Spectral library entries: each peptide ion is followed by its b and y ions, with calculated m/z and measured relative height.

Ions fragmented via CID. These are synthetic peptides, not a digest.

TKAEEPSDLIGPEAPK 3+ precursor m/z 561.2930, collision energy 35
230.150	20	b2
244.166	30	y2
271.153	30	y5^2
299.663	60	y6^2
315.203	10	y3
356.205	120	y7^2
412.747	30	y8^2
429.696	30	b8^2
430.230	30	b4
470.261	10	y9^2
486.238	280	b9^2
541.298	330	y5
542.780	779	b10^2
571.290	190	b11^2
598.320	999	y6
626.825	40	y12^2
684.338	30	b13^2
711.404	250	y7
719.857	140	b14^2
726.864	20	y14^2
743.357	10	b7
768.383	10	b15^2
824.488	10	y8
858.384	60	b8
971.468	180	b9
1084.552	20	b10

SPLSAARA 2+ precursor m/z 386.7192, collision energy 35
185.092	240	b2
246.156	50	y2
294.677	300	y6^2
298.176	410	b3
317.193	350	y3
342.195	440	b7^2
343.203	539	y7^2
456.245	80	b5
475.262	999	y5
527.282	30	b6
588.346	490	y6
683.383	30	b7

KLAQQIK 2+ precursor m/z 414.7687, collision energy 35
147.113	100	y1
242.186	80	b2
260.197	50	y2
285.174	40	b5^2
294.179	20	y5^2
313.223	40	b3
341.716	20	b6^2
350.721	40	y6^2
388.255	70	y3
441.282	30	b4
516.314	60	y4
569.341	50	b5
587.351	849	y5
682.425	230	b6
700.435	999	y6

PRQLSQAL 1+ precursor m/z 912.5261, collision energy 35
254.161	50	b2
331.198	20	y3
382.220	160	b3
418.230	30	y4
495.304	170	b4
531.314	60	y5
582.336	270	b5
659.372	150	y6
710.394	609	b6
781.432	999	b7
815.473	190	y7

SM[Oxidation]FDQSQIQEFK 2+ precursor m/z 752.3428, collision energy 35
235.075	200	b2
294.181	310	y2
382.143	170	b3
423.224	340	y3
497.170	270	b4
504.261	20	y8^2
551.282	869	y4
561.775	40	y9^2
625.229	280	b5
635.309	160	y10^2
664.366	589	y5
708.827	60	y11^2
712.261	230	b6
792.425	350	y6
840.319	170	b7
879.457	959	y7
953.403	480	b8
1007.516	440	y8
1081.462	290	b9
1122.543	549	y9
1210.505	300	b10
1269.611	999	y10
1357.573	210	b11

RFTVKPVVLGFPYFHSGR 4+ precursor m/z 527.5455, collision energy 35
175.119	23	y1
211.467	23	b5^3
228.619	81	y4^2
232.140	23	y2
256.126	23	y6^3
288.477	12	y7^3
302.154	93	y5^2
304.177	35	b2
309.864	12	b8^3
316.698	23	b5^2
319.172	232	y3
347.559	23	b9^3
365.224	151	b6^2
366.566	35	b10^3
383.685	35	y6^2
394.201	12	y10^3
405.224	58	b3
414.758	279	b7^2
415.589	151	b11^3
427.224	35	y11^3
432.212	825	y7^2
447.940	58	b12^3
456.231	511	y4
460.247	93	y12^3
464.292	197	b8^2
492.598	743	y13^3
502.294	93	b13^3
504.293	476	b4
505.746	325	y8^2
520.834	418	b9^2
534.257	186	y9^2
535.296	58	y14^3
549.345	197	b10^2
551.317	23	b14^3
568.319	35	y15^3
590.799	883	y10^2
597.003	139	b15^3
602.002	70	y16^3
603.300	511	y5
622.879	743	b11^2
626.014	58	b16^3
632.388	999	b5
640.333	848	y11^2
645.021	35	b17^3
651.024	128	y17^3
671.406	35	b12^2
689.867	151	y12^2
729.441	46	b6
738.393	395	y13^2
752.937	453	b13^2
766.363	128	y6
802.441	35	y14^2
826.472	163	b14^2
828.509	35	b7
851.975	12	y15^2
863.416	430	y7
927.577	12	b8
1010.484	23	y8
1067.506	81	y9
1180.590	12	y10

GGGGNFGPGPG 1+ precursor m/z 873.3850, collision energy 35
327.166	909	y4
343.136	20	b5
384.188	999	y5
490.204	40	b6
531.256	659	y6
547.226	170	b7
644.279	40	b8
645.299	100	y7
701.300	290	b9
702.321	120	y8
759.342	230	y9
798.353	290	b10
816.363	20	y10

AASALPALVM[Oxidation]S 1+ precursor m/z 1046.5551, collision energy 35
352.154	10	y3
414.235	20	b5
465.238	20	y4
511.287	10	b6
582.325	90	b7
633.328	999	y6
695.409	200	b8
746.412	120	y7
794.477	380	b9
817.449	30	y8
904.481	60	y9
941.512	340	b10

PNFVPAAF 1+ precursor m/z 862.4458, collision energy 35
359.171	340	b3
405.213	999	y4
458.240	579	b4
504.282	80	y5
555.293	60	b5
626.330	130	b6
651.350	40	y6
697.367	899	b7

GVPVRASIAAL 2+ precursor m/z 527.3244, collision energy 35
203.139	80	y2
254.150	20	b3
274.176	50	y3
353.218	20	b4
387.260	40	y4
390.740	20	b8^2
426.259	300	b9^2
449.279	450	y9^2
461.777	999	b10^2
474.292	20	y5
509.319	180	b5
545.329	10	y6
580.357	50	b6
667.389	70	b7
701.430	40	y7
780.473	250	b8
851.510	330	b9
897.552	30	y9
922.547	170	b10

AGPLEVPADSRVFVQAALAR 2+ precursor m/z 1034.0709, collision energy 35
339.203	40	b4
430.277	20	y4
468.245	60	b5
501.314	30	y5
567.314	90	b6
609.359	999	y11^2
629.373	40	y6
664.366	20	b7
666.873	30	y12^2
719.888	20	b14^2
728.441	70	y7
735.404	20	b8
750.918	140	y14^2
800.452	629	y15^2
819.436	20	b16^2
850.430	110	b9
854.954	30	b17^2
864.973	20	y16^2
875.510	110	y8
911.497	20	b18^2
921.515	20	y17^2
937.463	20	b10
970.042	150	y18^2
974.578	150	y9
998.552	70	y19^2
1093.564	50	b11
1192.632	30	b12
1217.711	549	y11
1332.738	10	y12
1339.700	20	b13
1438.769	30	b14
1500.828	60	y14
1566.828	30	b15
1637.865	20	b16
1708.902	20	b17
1821.986	20	b18
1893.023	80	b19

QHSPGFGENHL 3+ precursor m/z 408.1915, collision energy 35
132.102	30	y1
254.119	60	b5^2
256.627	20	y4^2
266.125	10	b2
285.138	529	y5^2
327.653	999	b6^2
353.157	10	b3
356.164	280	b7^2
358.672	450	y6^2
383.204	230	y3
387.182	40	y7^2
420.685	80	b8^2
435.709	20	y8^2
477.707	10	b9^2
479.225	20	y9^2
507.231	210	b5
512.246	210	y4
546.236	70	b10^2
547.754	20	y10^2
569.268	869	y5
654.299	180	b6
711.321	10	b7
716.336	40	y6